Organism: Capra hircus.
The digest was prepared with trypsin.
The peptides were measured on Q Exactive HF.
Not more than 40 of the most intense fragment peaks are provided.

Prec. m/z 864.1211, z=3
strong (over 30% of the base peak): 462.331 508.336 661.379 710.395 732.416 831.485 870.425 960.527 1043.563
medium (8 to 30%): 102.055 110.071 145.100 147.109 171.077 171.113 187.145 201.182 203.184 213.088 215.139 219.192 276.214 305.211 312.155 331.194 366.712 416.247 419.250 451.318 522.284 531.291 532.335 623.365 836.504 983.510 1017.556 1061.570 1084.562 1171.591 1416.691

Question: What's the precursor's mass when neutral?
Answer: 2589.341 Da; that is (m/z − 1.00728) times 3.

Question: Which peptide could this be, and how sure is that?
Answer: [iTRAQ8plex]-NLEAVETLGSTSTIC[Carbamidomethyl]SD[Carbamidomethyl]K[iTRAQ8plex], high

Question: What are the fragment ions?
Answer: 451.318 y1 | 623.365 y2 | 710.395 y3 | 870.425 y4 | 983.510 y5 | 1084.562 y6 | 1171.591 y7 | 1416.691 y10 | 419.250 b1 | 532.335 b2 | 661.379 b3 | 732.416 b4 | 831.485 b5 | 960.527 b6 | 1061.570 b7 | 1043.563 b7-H2O | 171.113 internal AV | 187.145 internal TL-CO | 215.139 internal TL | 102.055 E immonium | 305.211 intact tag

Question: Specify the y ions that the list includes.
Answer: y1, y2, y3, y4, y5, y6, y7 and y10.

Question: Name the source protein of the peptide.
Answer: H(+)/K(+)-exchanging ATPase (A0A8C2SGD3), residues 447 to 464; it is shared, with other genes numbering 13.

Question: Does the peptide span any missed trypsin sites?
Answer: No, none.